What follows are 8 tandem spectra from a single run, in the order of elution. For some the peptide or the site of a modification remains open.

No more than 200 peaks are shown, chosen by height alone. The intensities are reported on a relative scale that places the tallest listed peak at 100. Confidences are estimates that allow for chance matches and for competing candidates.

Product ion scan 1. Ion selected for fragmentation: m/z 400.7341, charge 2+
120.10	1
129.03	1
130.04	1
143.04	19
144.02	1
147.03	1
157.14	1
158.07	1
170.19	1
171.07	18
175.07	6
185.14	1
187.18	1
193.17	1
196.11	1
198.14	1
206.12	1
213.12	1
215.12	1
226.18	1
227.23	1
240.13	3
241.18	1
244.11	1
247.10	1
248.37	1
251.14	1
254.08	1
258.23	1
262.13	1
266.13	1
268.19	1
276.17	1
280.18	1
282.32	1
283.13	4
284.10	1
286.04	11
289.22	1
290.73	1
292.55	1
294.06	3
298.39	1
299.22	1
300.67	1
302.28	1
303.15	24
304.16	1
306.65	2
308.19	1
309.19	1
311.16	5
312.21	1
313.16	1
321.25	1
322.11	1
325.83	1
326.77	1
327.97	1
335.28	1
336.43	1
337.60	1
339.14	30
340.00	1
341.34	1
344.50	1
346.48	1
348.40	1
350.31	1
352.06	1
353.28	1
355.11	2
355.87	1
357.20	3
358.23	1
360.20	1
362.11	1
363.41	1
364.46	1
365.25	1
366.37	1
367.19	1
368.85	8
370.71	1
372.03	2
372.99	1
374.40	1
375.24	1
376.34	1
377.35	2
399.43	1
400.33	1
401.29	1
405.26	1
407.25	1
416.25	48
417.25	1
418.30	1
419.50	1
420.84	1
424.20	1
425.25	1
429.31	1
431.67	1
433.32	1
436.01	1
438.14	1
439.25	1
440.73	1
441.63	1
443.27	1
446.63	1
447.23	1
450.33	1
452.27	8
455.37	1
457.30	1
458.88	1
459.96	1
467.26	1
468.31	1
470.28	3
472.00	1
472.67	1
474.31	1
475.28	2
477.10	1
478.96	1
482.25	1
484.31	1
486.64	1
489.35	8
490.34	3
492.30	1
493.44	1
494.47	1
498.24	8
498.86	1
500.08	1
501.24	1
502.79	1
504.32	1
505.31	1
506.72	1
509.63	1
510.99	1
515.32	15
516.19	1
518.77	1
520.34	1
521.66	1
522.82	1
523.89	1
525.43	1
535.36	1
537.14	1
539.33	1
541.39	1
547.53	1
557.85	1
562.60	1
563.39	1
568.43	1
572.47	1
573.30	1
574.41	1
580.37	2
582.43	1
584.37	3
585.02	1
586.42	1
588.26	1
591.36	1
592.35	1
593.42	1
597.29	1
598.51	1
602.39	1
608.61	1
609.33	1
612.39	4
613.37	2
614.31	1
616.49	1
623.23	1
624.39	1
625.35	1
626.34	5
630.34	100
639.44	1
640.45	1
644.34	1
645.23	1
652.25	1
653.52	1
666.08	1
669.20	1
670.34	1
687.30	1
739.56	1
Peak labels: 175.07: y1 | 303.15: y2 | 416.25: y3 | 515.32: y4 | 630.34: y5 | 171.07: b2 | 286.04: b3 | 498.24: b5 | 626.34: b6 | 612.39: y5-H2O | 143.04: a2 | 357.20: a4 | 470.28: a5 | 417.25: y3 isotope | 516.19: y4 isotope
Best match: GLS[+27.9949]VLQR, fairly high, 90%

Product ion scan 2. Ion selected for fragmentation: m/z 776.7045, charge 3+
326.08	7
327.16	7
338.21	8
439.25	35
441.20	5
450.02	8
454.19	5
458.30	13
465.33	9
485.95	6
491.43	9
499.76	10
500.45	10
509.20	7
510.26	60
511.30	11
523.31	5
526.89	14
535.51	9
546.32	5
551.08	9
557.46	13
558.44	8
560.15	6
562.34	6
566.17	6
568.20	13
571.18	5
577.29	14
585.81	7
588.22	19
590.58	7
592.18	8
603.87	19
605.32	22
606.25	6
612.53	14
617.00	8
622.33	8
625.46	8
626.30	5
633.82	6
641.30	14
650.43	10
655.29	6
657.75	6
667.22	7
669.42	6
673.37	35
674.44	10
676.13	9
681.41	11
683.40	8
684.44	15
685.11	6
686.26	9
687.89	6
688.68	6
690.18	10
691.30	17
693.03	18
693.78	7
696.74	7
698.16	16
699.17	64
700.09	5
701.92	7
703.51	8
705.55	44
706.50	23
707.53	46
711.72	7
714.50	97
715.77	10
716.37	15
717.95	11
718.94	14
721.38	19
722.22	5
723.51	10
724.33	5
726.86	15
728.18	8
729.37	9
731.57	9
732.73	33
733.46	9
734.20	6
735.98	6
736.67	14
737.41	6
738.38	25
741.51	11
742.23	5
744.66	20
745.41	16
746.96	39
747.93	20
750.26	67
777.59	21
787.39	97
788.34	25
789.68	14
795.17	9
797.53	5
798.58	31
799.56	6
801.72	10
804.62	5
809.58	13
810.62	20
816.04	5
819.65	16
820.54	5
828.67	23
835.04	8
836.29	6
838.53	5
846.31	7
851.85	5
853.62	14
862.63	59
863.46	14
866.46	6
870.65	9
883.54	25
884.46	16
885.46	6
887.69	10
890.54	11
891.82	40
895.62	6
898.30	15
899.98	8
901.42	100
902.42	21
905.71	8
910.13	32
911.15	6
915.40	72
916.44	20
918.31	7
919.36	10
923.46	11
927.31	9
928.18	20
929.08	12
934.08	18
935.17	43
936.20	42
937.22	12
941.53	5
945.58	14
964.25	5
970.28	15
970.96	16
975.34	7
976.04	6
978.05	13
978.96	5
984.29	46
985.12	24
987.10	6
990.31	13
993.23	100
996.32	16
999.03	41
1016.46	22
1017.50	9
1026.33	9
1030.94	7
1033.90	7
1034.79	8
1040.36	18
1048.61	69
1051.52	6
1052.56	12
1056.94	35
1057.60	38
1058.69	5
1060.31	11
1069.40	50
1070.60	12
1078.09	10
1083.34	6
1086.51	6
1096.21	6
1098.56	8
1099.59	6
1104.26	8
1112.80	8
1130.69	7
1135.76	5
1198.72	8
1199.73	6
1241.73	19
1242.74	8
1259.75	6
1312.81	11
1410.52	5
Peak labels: 338.21: y2 | 439.25: y3 | 510.26: y4 | 673.37: y5 | 787.39: y6 | 915.40: y7 | 1016.46: y8 | 714.50: y12++ | 750.26: y13++ | 798.58: y14++ | 862.63: y15++ | 993.23: y17++ | 1056.94: y18++ | 605.32: b5 | 901.42: b8 | 535.51: b10++ | 1198.72: b11 | 707.53: b13++ | 828.67: b15++ | 910.13: b16++ | 945.58: b17++ | 655.29: y5-H2O | 327.16: b3-NH3 | 441.20: b4-NH3 | 588.22: b5-NH3 | 716.37: b6-NH3 | 1051.52: b10-H2O | 577.29: a5 | 458.30: y7++ or b4 | 511.30: y4 isotope | 606.25: b5 isotope | 674.44: y5 isotope | 788.34: y6 isotope | 902.42: b8 isotope | 916.44: y7 isotope | 1017.50: y8 isotope | 1199.73: b11 isotope
Best match: NTQNFKPAPAT[+27.9949]NTQNYATYR, medium, 80%; NTQNFKPAPATNT[+27.9949]QNYATYR, very low, 5%; other, very low, 15%
The peaks do not settle the modification site.

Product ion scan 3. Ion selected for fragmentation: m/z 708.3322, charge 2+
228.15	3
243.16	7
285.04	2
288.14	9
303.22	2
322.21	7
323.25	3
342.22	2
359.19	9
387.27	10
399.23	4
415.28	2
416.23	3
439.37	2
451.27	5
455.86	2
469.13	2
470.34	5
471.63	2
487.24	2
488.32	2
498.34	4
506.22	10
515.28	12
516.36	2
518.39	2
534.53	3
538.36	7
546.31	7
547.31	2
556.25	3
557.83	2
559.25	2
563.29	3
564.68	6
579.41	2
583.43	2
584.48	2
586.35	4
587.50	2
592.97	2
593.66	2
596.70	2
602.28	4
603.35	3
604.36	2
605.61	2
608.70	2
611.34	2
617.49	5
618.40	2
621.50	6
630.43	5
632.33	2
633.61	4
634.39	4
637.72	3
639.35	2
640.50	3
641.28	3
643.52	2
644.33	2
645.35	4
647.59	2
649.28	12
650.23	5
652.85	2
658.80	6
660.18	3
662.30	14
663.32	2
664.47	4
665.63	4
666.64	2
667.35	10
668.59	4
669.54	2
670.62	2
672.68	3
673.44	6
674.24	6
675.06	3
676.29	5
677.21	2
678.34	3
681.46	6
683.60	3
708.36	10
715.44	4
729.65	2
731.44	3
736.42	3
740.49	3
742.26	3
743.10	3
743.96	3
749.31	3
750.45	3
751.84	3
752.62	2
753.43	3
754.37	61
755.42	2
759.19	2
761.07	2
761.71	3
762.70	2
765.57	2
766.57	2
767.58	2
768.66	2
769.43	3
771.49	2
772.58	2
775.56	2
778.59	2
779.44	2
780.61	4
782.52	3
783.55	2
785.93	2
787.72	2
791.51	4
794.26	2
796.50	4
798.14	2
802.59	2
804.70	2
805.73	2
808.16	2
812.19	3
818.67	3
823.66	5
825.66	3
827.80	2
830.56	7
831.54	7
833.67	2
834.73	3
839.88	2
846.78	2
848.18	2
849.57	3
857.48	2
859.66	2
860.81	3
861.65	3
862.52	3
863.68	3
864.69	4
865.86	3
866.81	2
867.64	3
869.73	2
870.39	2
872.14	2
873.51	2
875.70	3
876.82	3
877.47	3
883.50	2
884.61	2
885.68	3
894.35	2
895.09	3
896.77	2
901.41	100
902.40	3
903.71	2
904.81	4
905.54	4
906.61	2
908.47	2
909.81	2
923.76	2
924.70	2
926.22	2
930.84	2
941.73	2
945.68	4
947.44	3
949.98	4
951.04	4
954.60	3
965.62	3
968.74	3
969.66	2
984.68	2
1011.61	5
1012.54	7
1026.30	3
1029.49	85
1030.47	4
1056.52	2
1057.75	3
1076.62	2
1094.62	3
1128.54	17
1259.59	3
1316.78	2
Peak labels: 322.21: y2 | 451.27: y3 | 538.36: y4 | 667.35: y5 | 754.37: y6 | 901.41: y7 | 1029.49: y8 | 1128.54: y9 | 1259.59: y10 | 288.14: b3 | 387.27: b4 | 515.28: b5 | 662.30: b6 | 749.31: b7 | 649.28: y5-H2O | 506.22: y8-H2O++ | 498.34: b5-NH3 | 644.33: b6-H2O | 645.35: b6-NH3 | 947.44: b9-H2O | 359.19: a4 | 516.36: b5 isotope | 663.32: b6 isotope | 755.42: y6 isotope | 902.40: y7 isotope | 1030.47: y8 isotope
Best match: VGMVQFST[+27.9949]SEFR, medium, 80%; VGMVQFSTS[+27.9949]EFR, very low, 10%
The peaks do not settle the modification site.

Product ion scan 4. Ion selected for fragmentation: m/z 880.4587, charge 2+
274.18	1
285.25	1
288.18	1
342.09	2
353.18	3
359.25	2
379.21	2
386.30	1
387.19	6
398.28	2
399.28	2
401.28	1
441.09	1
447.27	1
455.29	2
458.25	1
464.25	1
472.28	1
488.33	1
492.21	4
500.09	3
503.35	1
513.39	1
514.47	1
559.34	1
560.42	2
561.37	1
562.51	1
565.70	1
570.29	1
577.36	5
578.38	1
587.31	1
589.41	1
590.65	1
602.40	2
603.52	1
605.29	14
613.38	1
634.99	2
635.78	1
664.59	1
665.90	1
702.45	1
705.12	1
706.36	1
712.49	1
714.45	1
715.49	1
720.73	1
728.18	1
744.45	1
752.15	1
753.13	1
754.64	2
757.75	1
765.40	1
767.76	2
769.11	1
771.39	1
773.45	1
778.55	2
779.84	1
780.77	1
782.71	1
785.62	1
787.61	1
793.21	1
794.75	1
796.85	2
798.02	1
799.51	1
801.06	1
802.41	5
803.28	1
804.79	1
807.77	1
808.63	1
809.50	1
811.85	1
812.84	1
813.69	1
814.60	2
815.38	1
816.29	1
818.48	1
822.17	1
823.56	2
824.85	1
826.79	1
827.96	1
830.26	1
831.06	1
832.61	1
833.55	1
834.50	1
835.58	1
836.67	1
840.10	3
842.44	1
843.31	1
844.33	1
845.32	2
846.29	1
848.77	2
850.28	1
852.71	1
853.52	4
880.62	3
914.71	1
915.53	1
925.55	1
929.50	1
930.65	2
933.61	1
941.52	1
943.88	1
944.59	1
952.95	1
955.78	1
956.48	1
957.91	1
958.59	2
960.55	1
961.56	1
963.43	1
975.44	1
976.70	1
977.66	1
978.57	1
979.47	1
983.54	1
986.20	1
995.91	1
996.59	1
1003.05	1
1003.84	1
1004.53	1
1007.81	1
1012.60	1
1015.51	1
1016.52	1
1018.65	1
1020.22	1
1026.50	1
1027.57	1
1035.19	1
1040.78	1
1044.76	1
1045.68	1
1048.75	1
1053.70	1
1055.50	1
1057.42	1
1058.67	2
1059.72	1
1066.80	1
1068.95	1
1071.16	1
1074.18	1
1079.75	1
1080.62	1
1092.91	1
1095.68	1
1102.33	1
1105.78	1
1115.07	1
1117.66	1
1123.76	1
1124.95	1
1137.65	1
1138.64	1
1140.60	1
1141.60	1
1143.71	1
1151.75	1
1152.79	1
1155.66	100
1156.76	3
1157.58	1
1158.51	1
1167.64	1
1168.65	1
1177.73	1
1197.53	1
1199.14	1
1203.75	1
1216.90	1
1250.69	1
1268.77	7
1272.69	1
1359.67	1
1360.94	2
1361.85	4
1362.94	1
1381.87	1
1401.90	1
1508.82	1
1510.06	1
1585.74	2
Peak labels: 1155.66: y10 | 1268.77: y11 | 379.21: b3 | 492.21: b4 | 605.29: b5 | 1585.74: b14 | 342.09: y3-NH3 | 577.36: a5 | 1156.76: y10 isotope
Best match: GFC[+71.0371]LIPQQSINEAIR, medium, 75%; other, very low, 25%

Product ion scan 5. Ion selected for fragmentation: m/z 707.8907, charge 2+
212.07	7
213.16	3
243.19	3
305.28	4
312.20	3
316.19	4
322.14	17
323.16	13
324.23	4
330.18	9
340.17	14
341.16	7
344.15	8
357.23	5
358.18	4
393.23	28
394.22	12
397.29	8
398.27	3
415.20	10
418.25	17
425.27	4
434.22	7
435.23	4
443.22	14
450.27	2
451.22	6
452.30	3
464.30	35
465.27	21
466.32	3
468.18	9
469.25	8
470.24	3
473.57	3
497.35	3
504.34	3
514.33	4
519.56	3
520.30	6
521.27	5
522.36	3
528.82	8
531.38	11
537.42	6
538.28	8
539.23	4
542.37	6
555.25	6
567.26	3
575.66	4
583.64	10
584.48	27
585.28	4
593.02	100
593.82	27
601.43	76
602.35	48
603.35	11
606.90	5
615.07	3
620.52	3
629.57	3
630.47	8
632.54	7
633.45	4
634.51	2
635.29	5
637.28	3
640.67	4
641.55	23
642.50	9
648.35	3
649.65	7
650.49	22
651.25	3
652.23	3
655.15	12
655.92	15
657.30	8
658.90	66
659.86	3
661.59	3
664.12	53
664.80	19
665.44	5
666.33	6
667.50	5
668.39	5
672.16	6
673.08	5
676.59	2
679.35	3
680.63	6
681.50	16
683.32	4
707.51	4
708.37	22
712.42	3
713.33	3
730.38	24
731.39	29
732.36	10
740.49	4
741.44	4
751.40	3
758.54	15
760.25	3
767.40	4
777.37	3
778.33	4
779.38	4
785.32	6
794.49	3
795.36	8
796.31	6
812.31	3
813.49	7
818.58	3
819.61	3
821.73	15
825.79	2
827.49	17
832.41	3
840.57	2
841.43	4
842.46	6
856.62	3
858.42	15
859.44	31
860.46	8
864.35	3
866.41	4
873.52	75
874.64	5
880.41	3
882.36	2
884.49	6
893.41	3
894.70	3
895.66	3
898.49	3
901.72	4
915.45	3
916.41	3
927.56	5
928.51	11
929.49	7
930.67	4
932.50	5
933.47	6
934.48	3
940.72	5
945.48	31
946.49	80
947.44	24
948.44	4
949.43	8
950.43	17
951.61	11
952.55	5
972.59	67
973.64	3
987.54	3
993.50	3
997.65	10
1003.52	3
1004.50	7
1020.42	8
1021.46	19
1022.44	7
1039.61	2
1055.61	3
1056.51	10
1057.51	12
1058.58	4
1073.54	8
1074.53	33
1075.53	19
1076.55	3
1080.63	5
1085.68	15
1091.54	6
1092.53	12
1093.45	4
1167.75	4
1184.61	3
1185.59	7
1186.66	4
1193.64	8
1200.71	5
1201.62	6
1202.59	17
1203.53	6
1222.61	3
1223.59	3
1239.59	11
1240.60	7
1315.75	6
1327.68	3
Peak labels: 418.25: y4 | 531.38: y5 | 630.47: y6 | 758.54: y7 | 873.52: y8 | 972.59: y9 | 1085.68: y10 | 1200.71: y11 | 1315.75: y12 | 330.18: b3 | 443.22: b4 | 542.37: b5 | 657.30: b6 | 785.32: b7 | 884.49: b8 | 997.65: b9 | 312.20: b3-H2O | 425.27: b4-H2O | 767.40: b7-H2O | 866.41: b8-H2O | 1193.64: b11-H2O | 415.20: a4 | 874.64: y8 isotope | 973.64: y9 isotope
Best match: VN[+0.9840]DIVDQVITIGK, medium, 70%; other, very low, 30%

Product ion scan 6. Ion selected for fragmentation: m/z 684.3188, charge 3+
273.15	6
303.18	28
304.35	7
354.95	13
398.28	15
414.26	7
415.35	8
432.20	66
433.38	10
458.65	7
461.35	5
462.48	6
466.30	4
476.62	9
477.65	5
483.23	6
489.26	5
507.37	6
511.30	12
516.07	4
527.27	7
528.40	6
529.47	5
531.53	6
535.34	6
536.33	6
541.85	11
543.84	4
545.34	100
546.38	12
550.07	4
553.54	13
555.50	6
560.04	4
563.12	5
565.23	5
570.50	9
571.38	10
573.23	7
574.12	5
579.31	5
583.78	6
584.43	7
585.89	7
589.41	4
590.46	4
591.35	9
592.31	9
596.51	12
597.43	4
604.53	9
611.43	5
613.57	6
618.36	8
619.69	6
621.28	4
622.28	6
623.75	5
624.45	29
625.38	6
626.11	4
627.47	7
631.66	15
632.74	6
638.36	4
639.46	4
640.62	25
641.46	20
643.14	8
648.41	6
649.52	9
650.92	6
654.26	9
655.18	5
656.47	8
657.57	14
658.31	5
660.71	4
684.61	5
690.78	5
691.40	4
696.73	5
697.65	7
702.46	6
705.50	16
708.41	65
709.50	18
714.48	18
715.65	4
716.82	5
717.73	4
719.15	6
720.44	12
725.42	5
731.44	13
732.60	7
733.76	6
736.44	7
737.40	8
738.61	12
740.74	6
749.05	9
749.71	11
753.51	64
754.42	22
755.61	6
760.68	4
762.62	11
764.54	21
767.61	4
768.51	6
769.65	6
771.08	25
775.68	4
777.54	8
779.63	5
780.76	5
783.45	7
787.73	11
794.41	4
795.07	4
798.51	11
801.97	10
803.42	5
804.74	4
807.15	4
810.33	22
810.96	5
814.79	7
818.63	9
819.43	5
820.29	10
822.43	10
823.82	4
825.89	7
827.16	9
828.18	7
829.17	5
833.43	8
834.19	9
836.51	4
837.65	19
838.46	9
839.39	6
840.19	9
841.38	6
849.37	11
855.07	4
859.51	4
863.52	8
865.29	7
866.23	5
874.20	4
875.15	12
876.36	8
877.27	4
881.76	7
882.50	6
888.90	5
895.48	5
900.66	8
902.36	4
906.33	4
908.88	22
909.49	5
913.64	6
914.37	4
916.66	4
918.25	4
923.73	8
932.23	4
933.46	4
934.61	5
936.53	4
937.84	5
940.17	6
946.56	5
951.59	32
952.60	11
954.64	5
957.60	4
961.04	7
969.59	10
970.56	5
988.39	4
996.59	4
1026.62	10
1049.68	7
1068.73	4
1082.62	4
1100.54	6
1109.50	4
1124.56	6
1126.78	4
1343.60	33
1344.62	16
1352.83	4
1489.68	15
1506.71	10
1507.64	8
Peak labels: 303.18: y2 | 432.20: y3 | 545.34: y4 | 708.41: y5 | 354.95: y5++ | 837.65: y6 | 951.59: y7 | 714.48: y11++ | 771.08: y12++ | 908.88: y14++ | 398.28: b3 | 511.30: b4 | 624.45: b5 | 753.51: b6 | 969.59: b8 | 1100.54: b9 | 1343.60: b11 | 1506.71: b12 | 810.33: b13++ | 875.15: b14++ | 822.43: b7-H2O | 541.85: y8++ or b9-H2O++ | 433.38: y3 isotope | 546.38: y4 isotope | 625.38: b5 isotope | 709.50: y5 isotope | 754.42: b6 isotope | 838.46: y6 isotope | 952.60: y7 isotope | 970.56: b8 isotope | 1344.62: b11 isotope | 1507.64: b12 isotope
Best match: YAYLLEST[+27.9949]MNEYIEQR, low, 45%; YAYLLES[+27.9949]TMNEYIEQR, low, 45%
The peaks do not settle the modification site.

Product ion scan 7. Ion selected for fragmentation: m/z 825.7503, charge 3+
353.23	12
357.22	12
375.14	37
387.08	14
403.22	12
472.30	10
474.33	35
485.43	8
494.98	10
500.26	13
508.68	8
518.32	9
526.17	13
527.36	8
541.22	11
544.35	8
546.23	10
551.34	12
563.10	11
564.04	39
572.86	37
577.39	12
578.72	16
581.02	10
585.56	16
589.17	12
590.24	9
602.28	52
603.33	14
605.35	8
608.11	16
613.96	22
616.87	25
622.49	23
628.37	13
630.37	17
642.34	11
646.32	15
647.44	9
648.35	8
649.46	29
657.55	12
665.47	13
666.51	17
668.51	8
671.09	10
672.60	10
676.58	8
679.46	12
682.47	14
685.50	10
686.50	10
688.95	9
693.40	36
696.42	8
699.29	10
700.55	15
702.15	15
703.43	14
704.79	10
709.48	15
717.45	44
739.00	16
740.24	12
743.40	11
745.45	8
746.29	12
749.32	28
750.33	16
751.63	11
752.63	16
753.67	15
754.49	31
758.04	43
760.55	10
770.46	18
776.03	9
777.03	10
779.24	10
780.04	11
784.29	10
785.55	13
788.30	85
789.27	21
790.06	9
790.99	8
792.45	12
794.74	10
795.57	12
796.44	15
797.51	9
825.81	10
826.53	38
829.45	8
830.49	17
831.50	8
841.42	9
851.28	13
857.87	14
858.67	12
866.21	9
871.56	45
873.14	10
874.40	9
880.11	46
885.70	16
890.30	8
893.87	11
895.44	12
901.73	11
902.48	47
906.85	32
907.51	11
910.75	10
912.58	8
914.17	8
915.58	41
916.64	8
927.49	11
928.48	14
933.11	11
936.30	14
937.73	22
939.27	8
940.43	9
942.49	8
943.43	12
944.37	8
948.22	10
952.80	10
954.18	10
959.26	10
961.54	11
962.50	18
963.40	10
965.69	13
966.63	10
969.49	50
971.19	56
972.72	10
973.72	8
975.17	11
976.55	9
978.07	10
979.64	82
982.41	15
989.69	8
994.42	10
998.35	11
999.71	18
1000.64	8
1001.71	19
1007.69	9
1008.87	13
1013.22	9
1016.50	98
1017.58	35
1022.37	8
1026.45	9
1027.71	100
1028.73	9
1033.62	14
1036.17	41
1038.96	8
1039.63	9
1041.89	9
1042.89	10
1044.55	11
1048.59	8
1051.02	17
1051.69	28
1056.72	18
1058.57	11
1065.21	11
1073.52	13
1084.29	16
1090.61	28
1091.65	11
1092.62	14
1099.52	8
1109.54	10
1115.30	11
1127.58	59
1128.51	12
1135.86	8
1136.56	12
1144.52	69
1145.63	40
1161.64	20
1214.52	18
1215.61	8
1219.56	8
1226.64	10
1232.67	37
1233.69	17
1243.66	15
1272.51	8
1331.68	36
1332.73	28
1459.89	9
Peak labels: 375.14: y3 | 474.33: y4 | 602.28: y5 | 788.30: y6 | 902.48: y7 | 1016.50: y8 | 1144.52: y9 | 1243.66: y10 | 693.40: y12++ | 758.04: y13++ | 880.11: y15++ | 915.58: y16++ | 979.64: y17++ | 1036.17: y18++ | 1092.62: y19++ | 518.32: b5 | 646.32: b6 | 717.45: b7 | 830.49: b8 | 961.54: b9 | 1090.61: b10 | 1161.64: b11 | 1232.67: b12 | 616.87: b12++ | 1331.68: b13 | 666.51: b13++ | 1001.71: b18++ | 1051.02: b19++ | 357.22: y3-H2O | 500.26: b5-H2O | 628.37: b6-H2O | 1073.52: b10-NH3 | 603.33: y5 isotope | 789.27: y6 isotope | 831.50: b8 isotope | 1017.58: y8 isotope | 1091.65: b10 isotope | 1145.63: y9 isotope | 1233.69: b12 isotope | 1332.73: b13 isotope
Best match: GFSILQAIMEAAVQNNWQVT[+27.9949]AR, fairly high, 85%; other, very low, 15%

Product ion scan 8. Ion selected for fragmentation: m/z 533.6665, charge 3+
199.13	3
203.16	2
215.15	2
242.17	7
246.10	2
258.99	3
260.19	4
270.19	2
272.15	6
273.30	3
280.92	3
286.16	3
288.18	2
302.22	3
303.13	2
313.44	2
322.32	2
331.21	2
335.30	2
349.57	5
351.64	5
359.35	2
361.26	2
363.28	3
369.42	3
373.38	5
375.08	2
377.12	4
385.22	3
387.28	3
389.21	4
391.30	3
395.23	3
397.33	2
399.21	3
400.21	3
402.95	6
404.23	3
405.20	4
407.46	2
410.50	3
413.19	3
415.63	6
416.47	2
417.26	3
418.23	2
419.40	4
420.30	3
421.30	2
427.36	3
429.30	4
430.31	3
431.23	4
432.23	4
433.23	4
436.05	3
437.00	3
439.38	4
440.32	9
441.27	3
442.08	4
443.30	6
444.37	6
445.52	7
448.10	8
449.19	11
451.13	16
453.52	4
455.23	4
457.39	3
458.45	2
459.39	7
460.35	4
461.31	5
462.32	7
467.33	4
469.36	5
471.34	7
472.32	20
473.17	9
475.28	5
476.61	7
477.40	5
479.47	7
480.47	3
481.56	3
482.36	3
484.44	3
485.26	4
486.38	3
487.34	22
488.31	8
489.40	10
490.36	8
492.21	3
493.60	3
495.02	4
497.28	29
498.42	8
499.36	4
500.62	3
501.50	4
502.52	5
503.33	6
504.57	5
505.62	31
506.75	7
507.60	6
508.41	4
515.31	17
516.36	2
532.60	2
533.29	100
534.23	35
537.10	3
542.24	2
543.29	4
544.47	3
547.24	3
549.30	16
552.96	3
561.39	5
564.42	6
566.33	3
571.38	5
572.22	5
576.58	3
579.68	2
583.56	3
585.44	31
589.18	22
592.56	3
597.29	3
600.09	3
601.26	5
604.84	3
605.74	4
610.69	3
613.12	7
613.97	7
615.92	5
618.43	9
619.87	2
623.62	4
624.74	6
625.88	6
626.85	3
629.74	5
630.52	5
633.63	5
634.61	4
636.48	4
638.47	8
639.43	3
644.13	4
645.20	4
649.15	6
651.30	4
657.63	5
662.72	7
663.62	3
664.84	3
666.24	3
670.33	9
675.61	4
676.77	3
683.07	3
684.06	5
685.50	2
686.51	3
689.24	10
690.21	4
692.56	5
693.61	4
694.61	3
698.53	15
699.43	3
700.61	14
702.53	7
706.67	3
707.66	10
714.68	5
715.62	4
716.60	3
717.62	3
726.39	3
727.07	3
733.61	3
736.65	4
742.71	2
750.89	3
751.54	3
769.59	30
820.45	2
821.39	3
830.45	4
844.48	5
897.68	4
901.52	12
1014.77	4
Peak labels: 260.19: y2 | 373.38: y3 | 472.32: y4 | 585.44: y5 | 698.53: y6 | 769.59: y7 | 897.68: y8 | 449.19: y8++ | 505.62: y9++ | 726.39: y13++ | 377.12: b3 | 589.18: b5 | 830.45: b7 | 901.52: b8 | 451.13: b8++ | 699.43: y6 isotope
Best match: FS[+27.9949]NLVLQALLVLLK, medium, 65%; [+27.9949]-FSNLVLQALLVLLK, very low, 15%; other, very low, 20%
The peaks do not settle the modification site.

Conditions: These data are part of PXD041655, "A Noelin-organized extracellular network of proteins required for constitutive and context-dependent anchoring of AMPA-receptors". The study covers Mus musculus and Rattus norvegicus. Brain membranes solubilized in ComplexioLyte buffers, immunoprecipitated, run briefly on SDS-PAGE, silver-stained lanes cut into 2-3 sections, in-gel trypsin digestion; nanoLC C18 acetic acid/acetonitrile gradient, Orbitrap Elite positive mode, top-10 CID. Experimental condition: method: Orbitrap Elite, nanoLC-MS/MS, CID top-10, positive; genotype: Noelin-1/2/3 triple knockout; treatment: affinity purification with anti-GluA1-4 antibody mix. The digest was prepared with trypsin. MS/MS fragmentation: CID. Low-resolution MS/MS; allow 0.5 m/z on fragment masses.